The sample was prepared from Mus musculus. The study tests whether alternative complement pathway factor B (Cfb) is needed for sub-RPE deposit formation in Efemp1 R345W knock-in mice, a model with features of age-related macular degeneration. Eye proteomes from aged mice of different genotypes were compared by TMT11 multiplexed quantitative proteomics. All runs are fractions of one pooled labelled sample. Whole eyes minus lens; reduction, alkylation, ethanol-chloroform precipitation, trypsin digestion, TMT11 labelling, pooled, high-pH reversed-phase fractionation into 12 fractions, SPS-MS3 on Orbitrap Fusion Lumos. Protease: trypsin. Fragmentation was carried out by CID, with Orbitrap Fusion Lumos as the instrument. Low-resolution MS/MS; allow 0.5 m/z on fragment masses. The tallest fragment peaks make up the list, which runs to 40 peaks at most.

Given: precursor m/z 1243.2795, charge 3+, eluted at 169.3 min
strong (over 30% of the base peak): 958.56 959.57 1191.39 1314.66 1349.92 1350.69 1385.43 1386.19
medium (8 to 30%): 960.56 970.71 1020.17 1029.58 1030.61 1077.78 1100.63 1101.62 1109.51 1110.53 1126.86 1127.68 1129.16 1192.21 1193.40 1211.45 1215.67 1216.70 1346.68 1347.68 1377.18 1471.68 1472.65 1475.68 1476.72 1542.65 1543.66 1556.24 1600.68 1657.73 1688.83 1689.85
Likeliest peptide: [+229.1629]-N[+0.9840]HEEELQSFQAGGPGEVNVEMDAAPGVDLTK[+229.1629] - 0.35; or [+229.1629]-NHEEELQSFQAGGPGEVN[+0.9840]VEMDAAPGVDLTK[+229.1629] - 0.20; or [+229.1629]-NHEEELQ[+0.9840]SFQAGGPGEVNVEMDAAPGVDLTK[+229.1629] - 0.15; or [+229.1629]-NHEEELQSFQ[+0.9840]AGGPGEVNVEMDAAPGVDLTK[+229.1629] - 0.10; or other - 0.20
Localization is not certain.
Annotated peaks (best match):
y7	958.56
b24²⁺	1385.43
y7 iso1	959.57
b22²⁺	1314.66
b20²⁺	1191.39
b23²⁺	1349.92
b11	1543.66
y9	1100.63
y8	1029.58
y12	1475.68
y12 iso1	1476.72
y10	1215.67
b12	1600.68
b13	1657.73
y11	1346.68
y9 iso1	1101.62
y8 iso1	1030.61
y11 iso1	1347.68
b18²⁺	1077.78
y14	1688.83